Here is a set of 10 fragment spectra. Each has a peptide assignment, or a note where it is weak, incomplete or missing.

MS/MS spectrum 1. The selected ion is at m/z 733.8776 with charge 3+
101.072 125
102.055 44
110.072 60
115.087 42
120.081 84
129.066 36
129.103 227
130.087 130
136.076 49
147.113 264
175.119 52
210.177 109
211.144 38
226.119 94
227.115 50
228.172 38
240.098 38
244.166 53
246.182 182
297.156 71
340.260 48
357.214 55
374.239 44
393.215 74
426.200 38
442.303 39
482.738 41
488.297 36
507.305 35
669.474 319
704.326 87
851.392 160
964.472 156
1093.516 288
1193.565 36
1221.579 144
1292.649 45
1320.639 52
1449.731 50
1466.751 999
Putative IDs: unknown
Observed mass: 2198.611 Da

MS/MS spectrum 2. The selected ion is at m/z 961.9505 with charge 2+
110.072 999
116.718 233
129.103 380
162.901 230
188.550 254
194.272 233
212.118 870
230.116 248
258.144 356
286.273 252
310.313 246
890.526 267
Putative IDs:
#1 KEDSNELTIRSDDSGEK (confidence 50%)
Observed mass: 1921.886 Da
Peak assignments:
- 129.103: y1-H2O
- 258.144: b2

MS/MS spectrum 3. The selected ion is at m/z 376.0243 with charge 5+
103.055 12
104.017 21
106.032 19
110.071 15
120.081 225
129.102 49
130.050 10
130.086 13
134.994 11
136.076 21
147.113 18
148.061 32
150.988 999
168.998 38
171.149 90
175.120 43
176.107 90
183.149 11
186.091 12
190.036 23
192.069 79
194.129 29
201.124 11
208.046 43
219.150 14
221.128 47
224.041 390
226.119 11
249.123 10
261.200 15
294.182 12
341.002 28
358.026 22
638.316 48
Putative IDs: unknown
Observed mass: 1875.085 Da

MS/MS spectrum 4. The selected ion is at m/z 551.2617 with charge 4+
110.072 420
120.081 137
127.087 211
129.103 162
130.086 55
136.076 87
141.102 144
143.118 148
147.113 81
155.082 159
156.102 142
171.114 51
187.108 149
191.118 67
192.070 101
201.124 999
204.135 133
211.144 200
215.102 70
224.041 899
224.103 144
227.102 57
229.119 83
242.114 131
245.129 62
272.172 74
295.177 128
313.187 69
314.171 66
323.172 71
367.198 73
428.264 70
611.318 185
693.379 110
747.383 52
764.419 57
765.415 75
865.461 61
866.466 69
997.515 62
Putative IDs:
#1 DIAFHSMC[+71.0371]EHHLVPFYGK (confidence 90%)
Protein match: GTP cyclohydrolase 1 (folE, P19465) | Observed mass: 2201.018 Da
Peak assignments:
- 110.072: H immonium
- 120.081: F immonium
- 129.103: y1-H2O
- 130.086: y1-NH3
- 136.076: Y immonium
- 147.113: y1
- 187.108: y2-NH3
- 201.124: a2
- 204.135: y2
- 229.119: b2
- 367.198: y3
- 611.318: y5

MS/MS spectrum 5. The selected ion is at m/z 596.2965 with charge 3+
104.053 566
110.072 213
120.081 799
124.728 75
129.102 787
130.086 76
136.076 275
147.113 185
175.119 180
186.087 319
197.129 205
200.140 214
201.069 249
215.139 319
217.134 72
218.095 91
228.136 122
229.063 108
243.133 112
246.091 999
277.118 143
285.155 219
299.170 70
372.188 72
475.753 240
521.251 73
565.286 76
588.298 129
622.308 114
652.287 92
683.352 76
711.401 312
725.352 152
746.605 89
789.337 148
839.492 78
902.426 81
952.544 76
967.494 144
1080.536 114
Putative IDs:
#1 MNIGQVLELHMGM[+15.9949]AAR (confidence 85%)
#2 MNIGQVLELHM[+15.9949]GMAAR (confidence 5%)
Precursor error: -0.6 ppm | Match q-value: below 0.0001 | Protein match: DNA-directed RNA polymerase subunit beta (rpoB, P37870) | Observed mass: 1785.868 Da
Peak assignments (top candidate):
- 104.053: M immonium
- 110.072: H immonium
- 175.119: y1
- 218.095: a2
- 229.063: b2-NH3
- 246.091: b2
- 285.155: int(NIG)
- 299.170: int(IGQ)
- 521.251: y5
- 622.308: y11++
- 652.287: y6
- 725.352: y7-CH4SO
- 789.337: y7
- 902.426: y8

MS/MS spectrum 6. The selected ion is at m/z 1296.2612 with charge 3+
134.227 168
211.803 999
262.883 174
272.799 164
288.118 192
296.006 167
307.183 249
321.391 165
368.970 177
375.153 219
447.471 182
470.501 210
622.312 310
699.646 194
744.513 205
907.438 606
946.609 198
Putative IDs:
#1 GLSTADVSPNGIMSPFDESMTSLNLYHDGIDFYHR (confidence 60%)
Observed mass: 3885.762 Da
Peak assignments:
- 288.118: int(TAD)
- 375.153: int(STAD)
- 622.312: y4
- 907.438: y7

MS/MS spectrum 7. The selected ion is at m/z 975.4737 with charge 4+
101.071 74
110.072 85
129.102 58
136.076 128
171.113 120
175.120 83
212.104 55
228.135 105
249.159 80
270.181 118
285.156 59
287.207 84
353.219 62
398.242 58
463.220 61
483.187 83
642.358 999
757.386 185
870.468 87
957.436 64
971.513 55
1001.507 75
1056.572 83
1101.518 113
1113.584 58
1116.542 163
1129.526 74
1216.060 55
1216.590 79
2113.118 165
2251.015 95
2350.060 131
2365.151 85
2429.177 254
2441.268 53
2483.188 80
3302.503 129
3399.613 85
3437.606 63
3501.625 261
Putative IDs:
#1 LGVQTVAVDSYEHAPAM[+15.9949]QVAHNSYVVDMLDPEQIR (confidence 90%)
Precursor error: -0.2 ppm | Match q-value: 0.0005 | Protein match: Formate-dependent phosphoribosylglycinamide formyltransferase (purT, P39771) | Observed mass: 3897.866 Da
Peak assignments:
- 101.071: Q immonium
- 110.072: H immonium
- 136.076: Y immonium
- 171.113: b2
- 175.120: y1
- 228.135: int(VQ)
- 270.181: b3
- 285.156: int(GVQ)
- 398.242: b4
- 642.358: y5
- 757.386: y6
- 870.468: y7
- 1001.507: y8
- 1116.542: y9
- 2365.151: y21-CH4SO
- 2429.177: y21
- 2483.188: y22-NH3
- 3501.625: y31

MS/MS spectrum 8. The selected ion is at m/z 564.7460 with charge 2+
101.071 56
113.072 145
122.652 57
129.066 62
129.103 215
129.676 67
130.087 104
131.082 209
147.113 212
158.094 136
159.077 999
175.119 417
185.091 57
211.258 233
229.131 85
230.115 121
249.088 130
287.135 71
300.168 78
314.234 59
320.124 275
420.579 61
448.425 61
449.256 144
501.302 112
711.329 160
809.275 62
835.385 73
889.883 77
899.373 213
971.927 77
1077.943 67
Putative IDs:
#1 TGAGMM[+15.9949]DC[+71.0371]KK (confidence 75%)
#2 TGAGM[+15.9949]MDC[+71.0371]KK (confidence 10%)
Protein match: Elongation factor Ts (tsf, P80700) | Observed mass: 1127.477 Da
Peak assignments (top candidate):
- 101.071: int(GA-CO)
- 129.066: int(GA)
- 129.103: y1-H2O
- 130.087: y1-NH3
- 131.082: a2
- 147.113: y1
- 159.077: b2
- 230.115: b3
- 287.135: b4
- 449.256: y3
- 711.329: y5
- 835.385: y7-CH4SO
- 899.373: y7

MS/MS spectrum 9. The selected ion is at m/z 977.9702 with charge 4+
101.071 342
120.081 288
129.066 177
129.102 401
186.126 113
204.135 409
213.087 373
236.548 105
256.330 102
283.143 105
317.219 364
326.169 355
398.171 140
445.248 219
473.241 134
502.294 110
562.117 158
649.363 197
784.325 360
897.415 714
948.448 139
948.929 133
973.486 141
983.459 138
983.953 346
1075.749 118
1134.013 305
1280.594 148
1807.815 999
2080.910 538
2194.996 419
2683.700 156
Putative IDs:
#1 GAQTASHMIKPDLFFALDASPANDMSGDKNEFGQLGK (confidence 90%)
Precursor error: +0.2 ppm | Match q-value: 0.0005 | Protein match: Putative aminopeptidase YtoP (ytoP, O34924) | Observed mass: 3907.852 Da
Peak assignments:
- 101.071: a2
- 120.081: F immonium
- 129.066: b2
- 129.102: y1-H2O
- 204.135: y2
- 213.087: int(PD)
- 317.219: y3
- 326.169: int(PDL)
- 502.294: y5
- 649.363: y6
- 784.325: b8
- 897.415: b9
- 973.486: precursor-H2O++++
- 983.459: y19++
- 1807.815: y17
- 2080.910: y20

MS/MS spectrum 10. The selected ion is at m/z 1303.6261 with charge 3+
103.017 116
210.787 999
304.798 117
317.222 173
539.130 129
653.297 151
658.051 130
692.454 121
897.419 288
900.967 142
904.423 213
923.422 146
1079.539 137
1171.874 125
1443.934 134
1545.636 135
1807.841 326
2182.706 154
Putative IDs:
#1 GAQTASHMIKPDLFFALDASPANDMSGDKNEFGQLGK (confidence 60%)
Observed mass: 3907.856 Da
Peak assignments:
- 317.222: y3
- 653.297: b7
- 897.419: b9
- 904.423: y17++
- 1807.841: y17

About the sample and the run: Species sampled: Bacillus subtilis subsp. subtilis str. 168. Protein cleavage by trypsin. These spectra were measured on Q Exactive.